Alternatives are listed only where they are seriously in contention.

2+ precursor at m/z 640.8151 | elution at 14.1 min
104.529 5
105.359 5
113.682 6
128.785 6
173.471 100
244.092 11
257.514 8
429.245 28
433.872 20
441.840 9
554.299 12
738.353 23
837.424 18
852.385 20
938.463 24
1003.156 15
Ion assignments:
b3	244.092
y4	429.245
y7	738.353
y8	837.424
b9	852.385
y9	938.463
Possible sequences:
1. GADVTVGHDPQGK | 0.90
Mods: none
Molecular formula: C53H85N17O20
Precursor error: -0.0 ppm
Matched intensity: 40%
Cleavages seen: 5 of 12
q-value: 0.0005
Observed mass: 1279.616 Da
Residues the ladder does not order: G1-D3, G7-D9, P10-K13

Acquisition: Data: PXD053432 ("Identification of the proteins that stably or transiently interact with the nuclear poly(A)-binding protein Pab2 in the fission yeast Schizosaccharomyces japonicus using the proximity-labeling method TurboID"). The origin of the sample is Schizosaccharomyces japonicus. Cells lysed in RIPA buffer; biotinylated proteins captured on streptavidin beads, trypsin-digested, desalted on SOLAµ plates; label-free nanoLC-MS/MS (Easy-nLC 1200, 60-min C18 gradient) on Orbitrap Fusion; MaxQuant search. Experimental condition: material: vegetative cells; genotype: parental strain (untagged); treatment: no bait (parental control); extract: streptavidin enrichment of biotinylated proteins. The digesting enzyme was trypsin. Acquisition: HCD on Orbitrap Fusion.